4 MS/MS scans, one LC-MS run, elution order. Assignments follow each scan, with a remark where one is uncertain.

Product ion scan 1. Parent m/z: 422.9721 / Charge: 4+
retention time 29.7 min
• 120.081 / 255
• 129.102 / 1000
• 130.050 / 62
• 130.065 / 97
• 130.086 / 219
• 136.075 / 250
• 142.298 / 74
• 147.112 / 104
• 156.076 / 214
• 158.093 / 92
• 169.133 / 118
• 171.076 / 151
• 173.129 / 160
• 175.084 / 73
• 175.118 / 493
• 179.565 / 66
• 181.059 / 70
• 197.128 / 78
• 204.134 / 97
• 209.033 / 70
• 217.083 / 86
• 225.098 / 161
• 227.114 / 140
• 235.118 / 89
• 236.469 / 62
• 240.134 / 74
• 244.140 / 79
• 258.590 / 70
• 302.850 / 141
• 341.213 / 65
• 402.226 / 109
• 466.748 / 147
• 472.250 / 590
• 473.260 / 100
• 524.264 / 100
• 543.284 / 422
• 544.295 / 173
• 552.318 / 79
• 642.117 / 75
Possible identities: {"SRLDAVDEQRTKDR": "99%"}
Modified residues: none
Matched intensity: 33%
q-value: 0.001
Stretches of unproven order: S1-R2, L3-D4, Q9-D13
Peak annotations:
• 120.081 / 255 (n/a)
• 129.102 / 1000 (n/a)
• 130.050 / 62 (n/a)
• 130.065 / 97 (n/a)
• 130.086 / 219 (n/a)
• 136.075 / 250 (n/a)
• 142.298 / 74 (n/a)
• 147.112 / 104 (n/a)
• 156.076 / 214 (n/a)
• 158.093 / 92 (y1-NH3)
• 169.133 / 118 (n/a)
• 171.076 / 151 (n/a)
• 173.129 / 160 (n/a)
• 175.084 / 73 (n/a)
• 175.118 / 493 (y1)
• 179.565 / 66 (n/a)
• 181.059 / 70 (n/a)
• 197.128 / 78 (n/a)
• 204.134 / 97 (n/a)
• 209.033 / 70 (n/a)
• 217.083 / 86 (n/a)
• 225.098 / 161 (n/a)
• 227.114 / 140 (b2-NH3)
• 235.118 / 89 (n/a)
• 236.469 / 62 (n/a)
• 240.134 / 74 (n/a)
• 244.140 / 79 (b2)
• 258.590 / 70 (n/a)
• 302.850 / 141 (n/a)
• 341.213 / 65 (n/a)
• 402.226 / 109 (y6(2+))
• 466.748 / 147 (y7(2+))
• 472.250 / 590 (b4)
• 473.260 / 100 (n/a)
• 524.264 / 100 (y8(2+))
• 543.284 / 422 (b5)
• 544.295 / 173 (n/a)
• 552.318 / 79 (n/a)
• 642.117 / 75 (n/a)

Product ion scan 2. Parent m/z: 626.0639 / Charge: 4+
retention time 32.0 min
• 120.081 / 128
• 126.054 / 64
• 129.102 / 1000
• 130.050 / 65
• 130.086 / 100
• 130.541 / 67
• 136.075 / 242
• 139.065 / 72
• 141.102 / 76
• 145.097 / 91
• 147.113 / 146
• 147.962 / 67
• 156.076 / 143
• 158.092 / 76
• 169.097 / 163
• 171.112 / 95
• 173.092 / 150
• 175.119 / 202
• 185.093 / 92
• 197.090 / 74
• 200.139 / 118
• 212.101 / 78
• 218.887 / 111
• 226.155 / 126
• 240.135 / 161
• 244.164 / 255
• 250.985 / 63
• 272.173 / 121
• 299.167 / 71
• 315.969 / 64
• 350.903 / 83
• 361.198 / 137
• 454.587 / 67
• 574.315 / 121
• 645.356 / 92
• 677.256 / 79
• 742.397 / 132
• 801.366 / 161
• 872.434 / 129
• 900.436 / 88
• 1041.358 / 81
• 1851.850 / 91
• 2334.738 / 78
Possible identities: {"AAERMQGGVVSEKAEESPATTQPK": "90%"}
Modified residues: none
Matched intensity: 39%
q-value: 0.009
Stretches of unproven order: A1-G8, V10-P18, T20-Q22
Peak annotations:
• 120.081 / 128 (n/a)
• 126.054 / 64 (n/a)
• 129.102 / 1000 (y1-H2O)
• 130.050 / 65 (n/a)
• 130.086 / 100 (y1-NH3)
• 130.541 / 67 (n/a)
• 136.075 / 242 (n/a)
• 139.065 / 72 (n/a)
• 141.102 / 76 (n/a)
• 145.097 / 91 (n/a)
• 147.113 / 146 (y1)
• 147.962 / 67 (n/a)
• 156.076 / 143 (n/a)
• 158.092 / 76 (n/a)
• 169.097 / 163 (n/a)
• 171.112 / 95 (n/a)
• 173.092 / 150 (n/a)
• 175.119 / 202 (n/a)
• 185.093 / 92 (n/a)
• 197.090 / 74 (n/a)
• 200.139 / 118 (n/a)
• 212.101 / 78 (n/a)
• 218.887 / 111 (n/a)
• 226.155 / 126 (y2-H2O)
• 240.135 / 161 (n/a)
• 244.164 / 255 (y2)
• 250.985 / 63 (n/a)
• 272.173 / 121 (n/a)
• 299.167 / 71 (n/a)
• 315.969 / 64 (n/a)
• 350.903 / 83 (n/a)
• 361.198 / 137 (n/a)
• 454.587 / 67 (n/a)
• 574.315 / 121 (y5)
• 645.356 / 92 (y6)
• 677.256 / 79 (n/a)
• 742.397 / 132 (n/a)
• 801.366 / 161 (b8)
• 872.434 / 129 (a9)
• 900.436 / 88 (b9)
• 1041.358 / 81 (n/a)
• 1851.850 / 91 (n/a)
• 2334.738 / 78 (n/a)

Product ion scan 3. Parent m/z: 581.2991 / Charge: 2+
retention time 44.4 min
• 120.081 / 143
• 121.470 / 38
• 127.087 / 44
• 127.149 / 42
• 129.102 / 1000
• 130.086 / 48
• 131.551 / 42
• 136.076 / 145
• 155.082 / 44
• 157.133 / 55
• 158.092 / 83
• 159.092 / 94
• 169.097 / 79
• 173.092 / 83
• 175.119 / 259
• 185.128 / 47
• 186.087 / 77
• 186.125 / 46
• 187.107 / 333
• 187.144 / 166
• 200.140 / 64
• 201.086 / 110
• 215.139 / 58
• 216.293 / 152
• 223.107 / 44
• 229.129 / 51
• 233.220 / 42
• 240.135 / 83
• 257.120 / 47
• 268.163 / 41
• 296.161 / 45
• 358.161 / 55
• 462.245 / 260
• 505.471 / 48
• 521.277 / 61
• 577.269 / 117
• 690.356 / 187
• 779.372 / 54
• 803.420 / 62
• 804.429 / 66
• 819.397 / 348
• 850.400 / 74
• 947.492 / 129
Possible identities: {"DVKELDWTR": "98%"}
Modified residues: none
Matched intensity: 37%
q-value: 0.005
Stretches of unproven order: D1-V2, W7-T8
Peak annotations:
• 120.081 / 143 (n/a)
• 121.470 / 38 (n/a)
• 127.087 / 44 (n/a)
• 127.149 / 42 (n/a)
• 129.102 / 1000 (n/a)
• 130.086 / 48 (n/a)
• 131.551 / 42 (n/a)
• 136.076 / 145 (n/a)
• 155.082 / 44 (n/a)
• 157.133 / 55 (n/a)
• 158.092 / 83 (y1-NH3)
• 159.092 / 94 (immonium W)
• 169.097 / 79 (n/a)
• 173.092 / 83 (n/a)
• 175.119 / 259 (y1)
• 185.128 / 47 (n/a)
• 186.087 / 77 (n/a)
• 186.125 / 46 (n/a)
• 187.107 / 333 (a2)
• 187.144 / 166 (n/a)
• 200.140 / 64 (n/a)
• 201.086 / 110 (n/a)
• 215.139 / 58 (n/a)
• 216.293 / 152 (n/a)
• 223.107 / 44 (n/a)
• 229.129 / 51 (n/a)
• 233.220 / 42 (n/a)
• 240.135 / 83 (n/a)
• 257.120 / 47 (n/a)
• 268.163 / 41 (n/a)
• 296.161 / 45 (n/a)
• 358.161 / 55 (internal-ELD)
• 462.245 / 260 (y3)
• 505.471 / 48 (n/a)
• 521.277 / 61 (n/a)
• 577.269 / 117 (y4)
• 690.356 / 187 (y5)
• 779.372 / 54 (n/a)
• 803.420 / 62 (n/a)
• 804.429 / 66 (n/a)
• 819.397 / 348 (y6)
• 850.400 / 74 (n/a)
• 947.492 / 129 (y7)

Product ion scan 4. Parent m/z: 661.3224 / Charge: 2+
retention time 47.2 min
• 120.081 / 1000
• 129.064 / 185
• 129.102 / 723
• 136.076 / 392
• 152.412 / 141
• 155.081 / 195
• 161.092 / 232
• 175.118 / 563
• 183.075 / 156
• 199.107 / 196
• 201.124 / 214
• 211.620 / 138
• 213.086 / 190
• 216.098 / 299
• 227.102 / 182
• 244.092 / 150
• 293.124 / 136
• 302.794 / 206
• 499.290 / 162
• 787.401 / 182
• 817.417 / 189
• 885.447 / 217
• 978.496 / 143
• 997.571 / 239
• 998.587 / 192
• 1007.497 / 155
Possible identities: unassigned

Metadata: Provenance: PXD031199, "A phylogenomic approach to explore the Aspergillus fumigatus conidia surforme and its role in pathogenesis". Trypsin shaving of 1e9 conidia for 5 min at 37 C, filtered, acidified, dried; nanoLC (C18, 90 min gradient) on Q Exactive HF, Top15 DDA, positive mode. Experimental condition: material: conidial surface peptides (trypsin shaving); medium: potato dextrose agar. The peptides result from digestion with trypsin. Measurements were performed with Q Exactive HF as the instrument.